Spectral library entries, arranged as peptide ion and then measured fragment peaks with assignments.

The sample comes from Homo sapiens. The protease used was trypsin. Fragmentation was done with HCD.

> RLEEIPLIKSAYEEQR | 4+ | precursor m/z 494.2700
101.071 4 imm. Q
102.055 6 imm. E
110.072 6
120.081 28
129.102 61
136.076 19 imm. Y
136.820 3
143.119 5
147.113 6
159.092 22
175.119 18 y1
183.149 25 int(IP-CO)
195.931 5
200.139 4
211.144 25 int(IP)
237.136 4
242.186 6 int(IK)
244.166 5
261.692 3
288.205 4
303.178 8 y2
305.164 3
333.907 5
390.763 4
399.235 8 b3
432.219 7 y3
432.585 4
445.242 7 y11 3+
446.240 4
500.282 22 a4
505.748 7 y8 2+
528.278 100 b4
561.262 15 y4
562.783 5
566.327 5
600.354 4
613.368 18 a5
641.361 20 b5
642.353 5
667.362 27 y11 2+
724.323 7 y5
795.353 5 y6
882.398 41 y7
1010.487 21 y8
1553.353 4
Confidence: 99%